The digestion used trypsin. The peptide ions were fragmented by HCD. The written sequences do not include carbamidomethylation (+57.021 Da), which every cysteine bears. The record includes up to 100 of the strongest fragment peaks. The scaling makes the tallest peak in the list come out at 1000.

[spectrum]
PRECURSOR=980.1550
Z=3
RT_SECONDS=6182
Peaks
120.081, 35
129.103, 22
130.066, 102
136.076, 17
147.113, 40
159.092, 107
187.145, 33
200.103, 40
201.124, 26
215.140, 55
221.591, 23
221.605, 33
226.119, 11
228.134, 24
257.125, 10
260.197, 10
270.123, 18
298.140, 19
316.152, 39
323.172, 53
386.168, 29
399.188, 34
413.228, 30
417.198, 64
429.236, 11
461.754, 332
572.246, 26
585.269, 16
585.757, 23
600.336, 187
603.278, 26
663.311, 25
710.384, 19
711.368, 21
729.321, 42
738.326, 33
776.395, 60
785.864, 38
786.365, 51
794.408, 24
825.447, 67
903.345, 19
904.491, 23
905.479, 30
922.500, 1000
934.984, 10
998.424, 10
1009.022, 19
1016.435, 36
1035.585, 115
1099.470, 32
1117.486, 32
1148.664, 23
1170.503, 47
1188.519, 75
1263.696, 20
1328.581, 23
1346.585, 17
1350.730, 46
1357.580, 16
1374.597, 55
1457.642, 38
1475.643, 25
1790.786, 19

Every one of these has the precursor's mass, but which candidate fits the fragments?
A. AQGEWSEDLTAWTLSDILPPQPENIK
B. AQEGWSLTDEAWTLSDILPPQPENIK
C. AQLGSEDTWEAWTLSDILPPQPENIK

Choice A, AQGEWSEDLTAWTLSDILPPQPENIK. Count the b and y ions that match: 22 for A, 19 for B and 17 for C.

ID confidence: 0.99
Assigned peaks:
y1-H2O: 129.10
y1: 147.11
imm(W): 159.09
internal LT-CO: 187.15
b2: 200.10
internal LS: 201.12
internal LT: 215.14
internal PQ: 226.12
internal NI: 228.13
b3: 257.13
y2: 260.20
internal LSD-H2O: 298.14
internal LSD: 316.15
internal PPQ: 323.17
b4: 386.17
y7 2+: 413.23
internal TLSD: 417.20
internal LSDI: 429.24
y8 2+: 461.75
b5: 572.25
y5: 600.34
internal PPQPEN: 663.31
y6-H2O: 710.38
y6-NH3: 711.37
y7: 825.45
b8: 903.35
y8-H2O: 904.49
y8-NH3: 905.48
y8: 922.50
b9-H2O: 998.42
b9: 1016.44
y9: 1035.59
b10-H2O: 1099.47
b10: 1117.49
y10: 1148.66
b11-H2O: 1170.50
b11: 1188.52
y11: 1263.70
y12: 1350.73
b12-NH3: 1357.58
b12: 1374.60
b13-H2O: 1457.64
b13: 1475.64
b16: 1790.79